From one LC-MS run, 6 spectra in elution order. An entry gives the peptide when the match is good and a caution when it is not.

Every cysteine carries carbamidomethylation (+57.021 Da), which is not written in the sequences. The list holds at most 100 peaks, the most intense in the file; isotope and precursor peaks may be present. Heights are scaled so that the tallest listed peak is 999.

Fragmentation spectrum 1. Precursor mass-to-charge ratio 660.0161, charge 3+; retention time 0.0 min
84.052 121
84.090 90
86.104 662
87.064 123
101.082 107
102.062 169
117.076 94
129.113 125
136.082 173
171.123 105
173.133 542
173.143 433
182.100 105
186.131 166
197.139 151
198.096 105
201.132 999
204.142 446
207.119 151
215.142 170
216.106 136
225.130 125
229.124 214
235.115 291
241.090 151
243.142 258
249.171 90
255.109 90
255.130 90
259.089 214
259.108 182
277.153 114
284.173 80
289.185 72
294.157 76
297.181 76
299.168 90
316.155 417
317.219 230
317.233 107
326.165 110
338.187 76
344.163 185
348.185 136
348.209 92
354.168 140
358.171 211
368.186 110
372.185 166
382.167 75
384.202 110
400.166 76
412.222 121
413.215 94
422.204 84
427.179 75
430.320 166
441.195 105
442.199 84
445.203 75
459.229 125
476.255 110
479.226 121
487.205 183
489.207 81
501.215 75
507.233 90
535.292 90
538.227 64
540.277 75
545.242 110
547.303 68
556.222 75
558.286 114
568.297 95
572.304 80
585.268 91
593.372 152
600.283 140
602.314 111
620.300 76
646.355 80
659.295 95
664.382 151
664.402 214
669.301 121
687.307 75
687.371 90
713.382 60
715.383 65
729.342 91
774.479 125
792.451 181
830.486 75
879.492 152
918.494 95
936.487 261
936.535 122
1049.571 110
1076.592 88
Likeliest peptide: SIDIEELEIGSQAYLLGK
Certainty: 0.90
Bonds covered: 8 of 17; Observed mass: 1977.026 Da
Ions assigned: 317.219 (y(3) +LGK); 593.372 (y(5) +YL); 297.181 (y(5)++); 664.402 (y(6) +A); 792.451 (y(7) +Q); 879.492 (y(8) +S); 646.355 (y(12)++); 316.155 (b(3) +SID); 558.286 (b(5) +IE); 687.307 (b(6) +E); 918.494 (y(9)-H2O); 540.277 (b(5)-H2O); 669.301 (b(6)-H2O)

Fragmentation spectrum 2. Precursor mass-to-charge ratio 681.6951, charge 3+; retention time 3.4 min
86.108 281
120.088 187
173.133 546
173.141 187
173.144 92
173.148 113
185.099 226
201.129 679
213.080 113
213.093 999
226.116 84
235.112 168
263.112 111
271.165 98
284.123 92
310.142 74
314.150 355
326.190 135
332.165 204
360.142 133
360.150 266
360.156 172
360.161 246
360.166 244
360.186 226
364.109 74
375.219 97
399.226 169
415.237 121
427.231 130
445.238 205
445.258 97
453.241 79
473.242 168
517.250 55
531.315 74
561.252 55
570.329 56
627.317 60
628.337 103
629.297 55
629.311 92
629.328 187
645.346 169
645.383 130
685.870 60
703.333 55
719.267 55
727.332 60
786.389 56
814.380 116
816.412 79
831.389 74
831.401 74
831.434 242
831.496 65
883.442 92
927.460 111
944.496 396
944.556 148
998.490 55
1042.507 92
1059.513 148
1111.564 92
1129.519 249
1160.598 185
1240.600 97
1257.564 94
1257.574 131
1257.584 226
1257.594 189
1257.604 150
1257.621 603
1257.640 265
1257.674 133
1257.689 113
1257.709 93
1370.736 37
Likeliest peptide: SILPDFIPTDLWNRPMK
Certainty: 0.90
Bonds covered: 6 of 16; Observed mass: 2042.063 Da
Ions assigned: 531.315 (y(4)); 645.346 (y(5) +N); 831.434 (y(6) +W); 1160.598 (y(9) +TDL); 1257.640 (y(10) +P); 629.328 (y(10)++); 1370.736 (y(11) +I); 685.870 (y(11)++); 628.337 (y(5)-NH3); 1042.507 (y(8)-NH3); 1240.600 (y(10)-NH3)

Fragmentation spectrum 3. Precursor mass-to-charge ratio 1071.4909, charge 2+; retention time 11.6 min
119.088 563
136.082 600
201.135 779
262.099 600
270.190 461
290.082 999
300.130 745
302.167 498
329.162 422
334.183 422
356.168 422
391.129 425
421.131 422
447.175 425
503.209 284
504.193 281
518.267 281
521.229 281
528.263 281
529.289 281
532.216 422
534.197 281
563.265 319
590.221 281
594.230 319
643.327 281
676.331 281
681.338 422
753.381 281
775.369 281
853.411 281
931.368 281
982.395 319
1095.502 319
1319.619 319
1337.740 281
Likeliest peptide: TCEMLGIELLEGDYELEK
Certainty: 0.60
Runners-up: another sequence or form (0.40)
Observed mass: 2140.967 Da
Ions assigned: 681.338 (y(5)); 853.411 (y(7) +GD); 1095.502 (y(9) +LE); 391.129 (b(3) +TCE); 1319.619 (y(11)-H2O)

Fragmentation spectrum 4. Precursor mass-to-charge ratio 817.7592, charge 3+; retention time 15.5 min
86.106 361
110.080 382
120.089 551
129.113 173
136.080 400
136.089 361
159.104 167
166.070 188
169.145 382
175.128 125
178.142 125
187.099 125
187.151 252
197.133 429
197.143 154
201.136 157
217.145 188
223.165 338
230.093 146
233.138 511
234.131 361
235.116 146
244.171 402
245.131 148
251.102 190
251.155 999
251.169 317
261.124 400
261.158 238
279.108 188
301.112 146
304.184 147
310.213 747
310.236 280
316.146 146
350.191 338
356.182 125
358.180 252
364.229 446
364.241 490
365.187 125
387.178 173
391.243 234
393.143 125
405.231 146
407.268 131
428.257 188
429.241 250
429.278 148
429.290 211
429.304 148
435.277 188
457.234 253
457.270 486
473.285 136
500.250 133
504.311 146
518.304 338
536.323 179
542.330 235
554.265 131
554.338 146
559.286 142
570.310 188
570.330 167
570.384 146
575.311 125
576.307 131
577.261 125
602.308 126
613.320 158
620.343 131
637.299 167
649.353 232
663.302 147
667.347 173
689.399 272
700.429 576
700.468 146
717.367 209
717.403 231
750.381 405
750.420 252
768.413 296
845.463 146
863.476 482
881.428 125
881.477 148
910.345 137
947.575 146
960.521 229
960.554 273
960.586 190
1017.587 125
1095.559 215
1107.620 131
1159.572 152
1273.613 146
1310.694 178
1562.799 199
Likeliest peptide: LHIATM[+15.9949]TPYDNAFPYPVLFPK
Certainty: 0.80
Runners-up: LHIATMTP[+15.9949]YDNAFPYPVLFPK (0.05)
The peaks do not settle the modification site.
Observed mass: 2450.256 Da
Ions assigned, assuming the first: 504.311 (y(4)); 700.429 (y(6) +PV); 960.554 (y(8) +PY); 1107.620 (y(9) +F); 251.155 (b(2) +LH); 364.229 (b(3) +I); 435.277 (b(4) +A); 536.323 (b(5) +T); 1273.613 (b(11)); 637.299 (b(11)++); 233.138 (b(2)-H2O); 518.304 (b(5)-H2O); 1095.559 (b(19)-H2O++)

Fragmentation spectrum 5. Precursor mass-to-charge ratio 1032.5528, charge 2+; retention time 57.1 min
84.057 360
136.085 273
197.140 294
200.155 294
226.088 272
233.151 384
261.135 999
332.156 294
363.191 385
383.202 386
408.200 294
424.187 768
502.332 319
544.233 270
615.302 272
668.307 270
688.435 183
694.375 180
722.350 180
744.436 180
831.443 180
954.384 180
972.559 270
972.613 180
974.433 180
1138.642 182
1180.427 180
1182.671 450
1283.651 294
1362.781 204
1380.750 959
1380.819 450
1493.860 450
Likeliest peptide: M[+15.9949]LYFLPTPIGNLADITLR
Certainty: 0.90
Bonds covered: 4 of 17; Observed mass: 2063.091 Da
Ions assigned: 502.332 (y(4)); 1182.671 (y(11)); 1493.860 (y(14) +LPT); 424.187 (b(3) +M[+15.9949]LY)

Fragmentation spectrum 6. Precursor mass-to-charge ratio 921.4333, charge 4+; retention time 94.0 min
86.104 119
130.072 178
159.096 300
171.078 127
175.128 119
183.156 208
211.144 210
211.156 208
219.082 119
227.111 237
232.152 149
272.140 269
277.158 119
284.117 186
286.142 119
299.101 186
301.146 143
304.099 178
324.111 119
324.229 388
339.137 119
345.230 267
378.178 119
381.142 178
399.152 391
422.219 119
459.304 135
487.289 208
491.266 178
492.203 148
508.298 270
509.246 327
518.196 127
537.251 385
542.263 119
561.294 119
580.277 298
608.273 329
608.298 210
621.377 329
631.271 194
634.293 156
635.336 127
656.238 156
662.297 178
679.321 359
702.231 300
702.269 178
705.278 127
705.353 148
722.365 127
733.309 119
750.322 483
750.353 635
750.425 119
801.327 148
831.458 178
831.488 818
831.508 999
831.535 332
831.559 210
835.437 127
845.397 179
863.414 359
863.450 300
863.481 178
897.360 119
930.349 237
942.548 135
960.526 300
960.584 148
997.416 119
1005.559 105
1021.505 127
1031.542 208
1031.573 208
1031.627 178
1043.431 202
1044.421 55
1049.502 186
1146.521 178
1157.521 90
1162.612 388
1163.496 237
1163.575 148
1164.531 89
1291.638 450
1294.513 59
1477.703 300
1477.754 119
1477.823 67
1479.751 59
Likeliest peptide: DGLNHAAAIWNPEGDMGDVEIWEMAEPLLYLGR
Certainty: 0.90
Bonds covered: 15 of 32; Observed mass: 3681.704 Da
Ions assigned: 345.230 (y(3) +LGR); 508.298 (y(4) +Y); 621.377 (y(5) +L); 831.508 (y(7) +PL); 1031.573 (y(9) +AE); 1162.612 (y(10) +M); 1477.754 (y(12) +WE); 286.142 (b(3) +DGL); 537.251 (b(5) +NH); 608.273 (b(6) +A); 679.321 (b(7) +A); 750.353 (b(8) +A); 863.450 (b(9) +I); 1049.502 (b(10) +W); 1163.575 (b(11) +N); 491.266 (y(4)-NH3); 942.548 (y(8)-H2O); 662.297 (b(7)-NH3); 1146.521 (b(11)-NH3); 509.246 (a(5)); 722.365 (a(8)); 304.099 (int(GDM)); 324.229 (int(PLL)); 399.152 (int(PEGD)); 422.219 (int(GLNH))

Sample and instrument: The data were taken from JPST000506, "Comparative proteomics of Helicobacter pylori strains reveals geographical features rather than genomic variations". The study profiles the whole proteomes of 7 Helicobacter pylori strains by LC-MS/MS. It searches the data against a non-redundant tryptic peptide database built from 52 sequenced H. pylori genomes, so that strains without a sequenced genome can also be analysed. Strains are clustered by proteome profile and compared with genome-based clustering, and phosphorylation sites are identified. Proteins were subjected to digestion with trypsin.